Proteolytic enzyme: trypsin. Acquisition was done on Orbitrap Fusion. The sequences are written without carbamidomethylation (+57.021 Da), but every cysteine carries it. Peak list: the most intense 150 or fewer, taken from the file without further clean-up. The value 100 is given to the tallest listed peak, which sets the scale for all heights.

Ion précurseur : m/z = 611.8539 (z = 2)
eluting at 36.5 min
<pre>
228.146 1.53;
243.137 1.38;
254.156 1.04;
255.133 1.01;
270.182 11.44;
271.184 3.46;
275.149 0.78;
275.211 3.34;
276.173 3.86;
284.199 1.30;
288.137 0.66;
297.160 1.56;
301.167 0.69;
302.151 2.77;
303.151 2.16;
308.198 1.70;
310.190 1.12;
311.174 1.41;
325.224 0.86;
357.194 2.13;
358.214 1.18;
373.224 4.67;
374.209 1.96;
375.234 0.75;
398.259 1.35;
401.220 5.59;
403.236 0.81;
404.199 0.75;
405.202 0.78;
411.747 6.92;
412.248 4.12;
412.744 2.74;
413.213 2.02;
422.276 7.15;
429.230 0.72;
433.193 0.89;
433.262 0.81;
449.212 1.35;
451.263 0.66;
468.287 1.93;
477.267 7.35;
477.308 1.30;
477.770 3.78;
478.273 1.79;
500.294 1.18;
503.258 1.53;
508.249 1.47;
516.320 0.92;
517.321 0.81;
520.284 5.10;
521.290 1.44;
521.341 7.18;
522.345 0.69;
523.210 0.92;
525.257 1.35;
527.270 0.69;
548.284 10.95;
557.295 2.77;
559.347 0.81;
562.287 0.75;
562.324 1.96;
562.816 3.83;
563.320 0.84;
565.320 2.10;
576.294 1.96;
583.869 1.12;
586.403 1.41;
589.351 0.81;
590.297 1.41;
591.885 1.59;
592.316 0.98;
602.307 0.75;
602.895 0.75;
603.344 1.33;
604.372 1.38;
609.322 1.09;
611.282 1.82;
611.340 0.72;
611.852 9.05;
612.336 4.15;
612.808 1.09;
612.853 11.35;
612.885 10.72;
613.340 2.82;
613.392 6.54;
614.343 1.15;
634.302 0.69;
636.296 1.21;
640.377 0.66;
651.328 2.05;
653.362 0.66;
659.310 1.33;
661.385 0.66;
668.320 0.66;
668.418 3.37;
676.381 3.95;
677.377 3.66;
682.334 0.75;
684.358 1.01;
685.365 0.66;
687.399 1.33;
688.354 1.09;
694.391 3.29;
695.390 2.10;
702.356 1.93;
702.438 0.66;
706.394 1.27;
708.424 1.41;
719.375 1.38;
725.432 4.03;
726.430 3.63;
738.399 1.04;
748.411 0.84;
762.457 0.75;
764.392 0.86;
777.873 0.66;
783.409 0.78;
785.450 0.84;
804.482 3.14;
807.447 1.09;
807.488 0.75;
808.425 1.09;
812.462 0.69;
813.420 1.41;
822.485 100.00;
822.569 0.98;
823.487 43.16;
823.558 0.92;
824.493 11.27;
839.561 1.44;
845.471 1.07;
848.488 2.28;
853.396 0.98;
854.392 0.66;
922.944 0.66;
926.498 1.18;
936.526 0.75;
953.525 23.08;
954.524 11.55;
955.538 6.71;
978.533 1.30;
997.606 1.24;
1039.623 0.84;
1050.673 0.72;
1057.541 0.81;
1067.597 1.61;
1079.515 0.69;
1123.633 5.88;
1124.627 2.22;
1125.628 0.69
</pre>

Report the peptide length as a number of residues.
11 residues in total.

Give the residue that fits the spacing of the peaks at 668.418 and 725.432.
The spacing of 57.014 matches glycine (G), whose residue mass is 57.021.

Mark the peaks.
b3 270.182
b3+i 271.184
y2 275.211
FK internal 276.173
GIM internal 302.151
a4 373.224
b4 401.220
y7-NH3^2 403.236
y7^2 411.747
y7^2+i 412.248
y3 422.276
y8^2 477.267
y8^2+i 477.770
y8^2+2i 478.273
y4 521.341
y4+i 522.345
PGFVF internal 548.284
y10^2 562.324
precursor-NH3^2 603.344
precursor^2 611.852
y5 668.418
PGFVFK internal 676.381
b7-H2O 684.358
b7-H2O+i 685.365
b7 702.356
y6 725.432
y6+i 726.430
y7 822.485
y7+i 823.487
y7+2i 824.493
y8 953.525
y8+i 954.524
y10 1123.633
y10+i 1124.627
y10+2i 1125.628

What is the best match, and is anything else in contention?
VGIMPGFVFKK
Confidence in the match: 99%

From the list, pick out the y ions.
y2, y3, y4, y5, y6, y7, y8 and y10.

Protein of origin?
Succinate--CoA ligase [ADP-forming] subunit alpha (sucD, A0A246G8P2, Flavobacterium columnare), residues 135 to 145 (other genes whose proteins hold it: 1).